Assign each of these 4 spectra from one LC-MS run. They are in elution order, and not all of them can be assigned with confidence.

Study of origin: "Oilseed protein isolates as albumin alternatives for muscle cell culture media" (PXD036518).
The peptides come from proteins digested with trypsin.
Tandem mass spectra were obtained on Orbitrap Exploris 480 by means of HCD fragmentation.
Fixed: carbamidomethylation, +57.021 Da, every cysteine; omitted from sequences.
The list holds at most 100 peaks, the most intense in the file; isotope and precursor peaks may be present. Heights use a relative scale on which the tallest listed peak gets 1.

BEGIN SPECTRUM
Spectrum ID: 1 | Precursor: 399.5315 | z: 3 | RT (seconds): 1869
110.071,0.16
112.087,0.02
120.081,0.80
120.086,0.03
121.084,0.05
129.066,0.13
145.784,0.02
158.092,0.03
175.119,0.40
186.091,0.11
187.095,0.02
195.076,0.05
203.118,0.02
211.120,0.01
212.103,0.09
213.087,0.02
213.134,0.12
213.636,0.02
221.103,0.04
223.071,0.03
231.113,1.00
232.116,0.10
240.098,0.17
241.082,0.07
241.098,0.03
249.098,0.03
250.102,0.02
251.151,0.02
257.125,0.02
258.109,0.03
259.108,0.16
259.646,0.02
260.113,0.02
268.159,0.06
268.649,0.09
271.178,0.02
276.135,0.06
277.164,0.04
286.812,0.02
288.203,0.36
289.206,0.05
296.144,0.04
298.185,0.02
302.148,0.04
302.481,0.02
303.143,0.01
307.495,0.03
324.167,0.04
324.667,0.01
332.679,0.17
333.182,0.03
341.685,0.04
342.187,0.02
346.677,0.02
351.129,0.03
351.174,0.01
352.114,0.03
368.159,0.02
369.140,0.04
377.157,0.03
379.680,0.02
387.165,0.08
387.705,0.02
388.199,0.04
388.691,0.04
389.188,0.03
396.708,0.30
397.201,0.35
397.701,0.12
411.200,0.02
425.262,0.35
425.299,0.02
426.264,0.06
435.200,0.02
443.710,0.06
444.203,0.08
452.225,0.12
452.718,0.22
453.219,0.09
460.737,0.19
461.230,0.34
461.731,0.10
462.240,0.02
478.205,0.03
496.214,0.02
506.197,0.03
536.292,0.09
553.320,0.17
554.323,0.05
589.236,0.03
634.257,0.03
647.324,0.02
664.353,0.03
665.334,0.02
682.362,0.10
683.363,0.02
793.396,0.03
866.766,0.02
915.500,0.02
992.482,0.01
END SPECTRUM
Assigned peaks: nothing assigned
Proposed sequence: unidentified

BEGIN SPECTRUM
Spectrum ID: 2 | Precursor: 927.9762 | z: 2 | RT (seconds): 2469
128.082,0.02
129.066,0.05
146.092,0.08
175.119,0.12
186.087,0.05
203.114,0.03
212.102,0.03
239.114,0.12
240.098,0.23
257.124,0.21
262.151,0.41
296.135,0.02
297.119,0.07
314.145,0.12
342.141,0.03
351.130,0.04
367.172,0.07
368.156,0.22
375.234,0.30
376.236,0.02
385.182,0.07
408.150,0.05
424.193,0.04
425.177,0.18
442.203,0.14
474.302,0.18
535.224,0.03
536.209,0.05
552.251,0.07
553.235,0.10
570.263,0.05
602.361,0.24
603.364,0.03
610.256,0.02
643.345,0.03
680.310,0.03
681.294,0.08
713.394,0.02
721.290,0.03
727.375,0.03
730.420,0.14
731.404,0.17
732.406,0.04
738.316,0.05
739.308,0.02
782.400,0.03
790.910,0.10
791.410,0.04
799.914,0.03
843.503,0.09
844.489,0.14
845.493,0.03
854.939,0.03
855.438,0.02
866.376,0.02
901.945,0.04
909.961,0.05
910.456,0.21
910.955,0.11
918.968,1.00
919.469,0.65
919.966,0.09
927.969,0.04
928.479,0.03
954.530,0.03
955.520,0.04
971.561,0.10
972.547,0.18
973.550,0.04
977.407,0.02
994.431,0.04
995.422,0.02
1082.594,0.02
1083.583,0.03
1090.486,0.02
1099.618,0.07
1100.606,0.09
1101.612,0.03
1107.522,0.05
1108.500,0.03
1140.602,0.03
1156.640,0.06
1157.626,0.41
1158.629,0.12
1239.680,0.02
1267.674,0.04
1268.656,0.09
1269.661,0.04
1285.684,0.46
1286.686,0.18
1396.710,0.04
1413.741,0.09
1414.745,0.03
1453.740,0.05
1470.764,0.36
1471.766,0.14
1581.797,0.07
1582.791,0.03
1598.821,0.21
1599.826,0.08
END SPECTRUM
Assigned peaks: y1 +R 175.119, y2 +S 262.151, y3 +I 375.234, y4 +V 474.302, y5 +Q 602.361, y6 +Q 730.420, y7 +L 843.503, y8 +Q[Deamidated] 972.547, y9 +Q 1100.606, y10 +G 1157.626, y11 +Q 1285.684, y11++ 643.345, y12 +Q 1413.741, y13 +G 1470.764, y14 +Q 1598.821, y14++ 799.914, b2 +QQ 257.124, b3 +Q 385.182, b4 +G 442.203, b5 +Q 570.263, y6-NH3 713.394, y8-H2O 954.530, y8-NH3 955.520, y9-H2O 1082.594, y9-NH3 1083.583, y10-NH3 1140.602, y11-H2O 1267.674, y11-NH3 1268.656, y12-NH3 1396.710, y13-NH3 1453.740, y13-NH3++ 727.375, y14-NH3 1581.797, y14-H2O++ 790.910, y15-H2O++ 854.939, b2-H2O 239.114, b2-NH3 240.098, b3-H2O 367.172, b3-NH3 368.156, b4-H2O 424.193, b4-NH3 425.177, b5-H2O 552.251, b5-NH3 553.235, b6-H2O 680.310, b6-NH3 681.294, b7-NH3 738.316, b8-NH3 866.376, b9-H2O 994.431, b10-H2O 1107.522, b10-NH3 1108.500, prec-H2O++ 918.968, prec++ 927.969, internal-QG 186.087, internal-QQG 314.145, y3 13C 376.236, y5 13C 603.364, y14-H2O++ 13C 791.410, y15-H2O++ 13C 855.438, prec-H2O++ 13C 919.469, prec-H2O++ 13C2 919.966, prec++ 13C 928.479, y8 13C 973.550, y9 13C 1101.612, y10 13C 1158.629, y11-NH3 13C 1269.661, y11 13C 1286.686, y12 13C 1414.745, y13 13C 1471.766, y14-NH3 13C 1582.791, y14 13C 1599.826
Proposed sequence: QQQGQQGQQ[Deamidated]LQQVISR (uncertain); else QQQGQQGQQLQ[Deamidated]QVISR (outside chance); else QQQGQQGQ[Deamidated]QLQQVISR (outside chance)

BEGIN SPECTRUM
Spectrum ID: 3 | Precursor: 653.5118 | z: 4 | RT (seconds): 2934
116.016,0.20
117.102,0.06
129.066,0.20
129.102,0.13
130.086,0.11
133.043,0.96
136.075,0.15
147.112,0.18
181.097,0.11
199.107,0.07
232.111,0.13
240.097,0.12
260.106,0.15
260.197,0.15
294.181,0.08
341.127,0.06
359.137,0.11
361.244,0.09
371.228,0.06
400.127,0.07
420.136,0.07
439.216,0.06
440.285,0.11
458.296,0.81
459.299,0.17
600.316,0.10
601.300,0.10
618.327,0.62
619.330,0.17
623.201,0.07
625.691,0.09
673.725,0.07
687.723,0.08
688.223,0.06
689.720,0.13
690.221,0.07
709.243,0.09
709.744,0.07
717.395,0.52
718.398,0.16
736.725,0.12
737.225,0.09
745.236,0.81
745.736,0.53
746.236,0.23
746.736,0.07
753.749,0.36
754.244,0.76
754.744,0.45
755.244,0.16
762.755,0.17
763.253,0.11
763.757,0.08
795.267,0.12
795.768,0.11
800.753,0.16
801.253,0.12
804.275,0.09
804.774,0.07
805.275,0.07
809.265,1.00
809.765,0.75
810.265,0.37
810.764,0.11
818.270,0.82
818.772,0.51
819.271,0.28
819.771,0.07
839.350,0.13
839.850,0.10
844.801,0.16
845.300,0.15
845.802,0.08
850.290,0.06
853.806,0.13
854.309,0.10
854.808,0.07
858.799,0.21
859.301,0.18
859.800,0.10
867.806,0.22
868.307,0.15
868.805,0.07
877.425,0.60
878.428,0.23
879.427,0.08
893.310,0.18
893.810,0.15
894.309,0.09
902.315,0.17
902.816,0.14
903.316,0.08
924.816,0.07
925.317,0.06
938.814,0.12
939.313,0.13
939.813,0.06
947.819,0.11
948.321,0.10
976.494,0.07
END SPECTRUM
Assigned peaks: y1 +K 147.112, y2 +L 260.197, y3 +T 361.244, y4 +P 458.296, y5 +C 618.327, y6 +V 717.395, y7 +C 877.425, y7++ 439.216, y8 +V 976.494, y13++ 839.350, y1-H2O 129.102, y1-NH3 130.086, y4-H2O 440.285, y5-H2O 600.316, y5-NH3 601.300, b2-H2O 240.097, b3-H2O 400.127, internal-CPT-H2O 341.127, internal-CPT 359.137, internal-CVC 420.136, Imm-C(cam) 133.043, Imm-Y 136.075, y4 13C 459.299, y5 13C 619.330, y6 13C 718.398, y13++ 13C 839.850, y7 13C 878.428, y7 13C2 879.427
Proposed sequence: EQCCNELYQEDQVCVCPTLK with a calcium ion in place of two protons (+37.947 Da) (unlocalised) (probable)

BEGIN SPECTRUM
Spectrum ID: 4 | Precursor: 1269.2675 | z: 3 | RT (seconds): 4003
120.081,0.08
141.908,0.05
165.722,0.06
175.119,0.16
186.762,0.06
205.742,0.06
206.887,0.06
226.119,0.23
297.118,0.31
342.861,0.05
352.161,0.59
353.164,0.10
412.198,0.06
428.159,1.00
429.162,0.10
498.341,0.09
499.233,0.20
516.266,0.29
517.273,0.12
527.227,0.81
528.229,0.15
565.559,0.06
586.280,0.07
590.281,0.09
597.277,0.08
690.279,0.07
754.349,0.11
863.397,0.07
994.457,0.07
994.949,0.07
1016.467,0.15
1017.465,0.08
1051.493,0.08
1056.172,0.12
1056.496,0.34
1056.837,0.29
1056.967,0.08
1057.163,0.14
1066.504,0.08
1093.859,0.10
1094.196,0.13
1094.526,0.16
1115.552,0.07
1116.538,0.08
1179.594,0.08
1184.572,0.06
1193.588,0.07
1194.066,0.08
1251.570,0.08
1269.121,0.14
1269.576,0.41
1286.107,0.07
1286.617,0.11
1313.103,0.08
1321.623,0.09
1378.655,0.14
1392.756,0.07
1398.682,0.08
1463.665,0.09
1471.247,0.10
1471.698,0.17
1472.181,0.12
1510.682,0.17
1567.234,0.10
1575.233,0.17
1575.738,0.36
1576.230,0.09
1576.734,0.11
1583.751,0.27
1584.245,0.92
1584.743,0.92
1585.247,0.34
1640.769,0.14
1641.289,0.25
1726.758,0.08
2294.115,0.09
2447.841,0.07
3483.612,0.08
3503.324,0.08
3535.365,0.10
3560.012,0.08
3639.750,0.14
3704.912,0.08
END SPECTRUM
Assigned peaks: y1 +R 175.119, y6 690.279, y9 +QVV 1016.467, y10 +V 1115.552, y16++ 863.397, y18++ +YV 994.457, y22++ 1184.572, y29++ 1575.233, b3-NH3 297.118, b4-NH3 428.159, b5-NH3 527.227, b9-NH3 1051.493, internal-PQW 412.198, internal-PQWNA 597.277, b4-NH3 13C 429.162, b5-NH3 13C 528.229, y9 13C 1017.465, y29++ 13C 1575.738, y29++ 13C2 1576.230, y29++ 13C3 1576.734
Proposed sequence: QNAMVLPQWNANAN[Ammonia-loss]AVLYVTDGEAHVQVVNDNGDR (outside chance); else QN[Ammonia-loss]AMVLPQWNANANAVLYVTDGEAHVQVVNDNGDR (outside chance); else Q[Ammonia-loss]NAMVLPQWNANANAVLYVTDGEAHVQVVNDNGDR (outside chance)